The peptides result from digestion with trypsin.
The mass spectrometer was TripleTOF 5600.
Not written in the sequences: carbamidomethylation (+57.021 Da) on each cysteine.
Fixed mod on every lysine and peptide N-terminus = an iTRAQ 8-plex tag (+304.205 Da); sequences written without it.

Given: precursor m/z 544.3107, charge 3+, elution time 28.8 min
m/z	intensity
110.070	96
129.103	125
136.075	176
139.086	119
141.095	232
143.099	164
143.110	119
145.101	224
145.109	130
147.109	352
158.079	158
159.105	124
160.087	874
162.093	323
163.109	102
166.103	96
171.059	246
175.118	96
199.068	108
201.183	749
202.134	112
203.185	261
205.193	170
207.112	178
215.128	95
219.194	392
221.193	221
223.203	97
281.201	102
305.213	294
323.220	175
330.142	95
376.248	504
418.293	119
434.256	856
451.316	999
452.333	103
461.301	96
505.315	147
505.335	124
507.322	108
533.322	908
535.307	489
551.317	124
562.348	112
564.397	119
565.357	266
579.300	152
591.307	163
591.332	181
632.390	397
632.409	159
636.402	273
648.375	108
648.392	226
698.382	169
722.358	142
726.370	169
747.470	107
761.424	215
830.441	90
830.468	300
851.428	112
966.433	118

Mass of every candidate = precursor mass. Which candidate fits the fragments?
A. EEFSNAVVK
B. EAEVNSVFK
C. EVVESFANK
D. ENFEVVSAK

Answer: C
Matching b and y ions: 2 for A, 2 for B, 7 for C and 2 for D.

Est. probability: 99%
Identified fragments:
whole tag: 305.21
b1: 434.26
y1: 451.32
a2: 505.34
b2: 533.32
y2: 565.36
b3: 632.39
y3: 636.40
b4: 761.42
b5-H2O: 830.47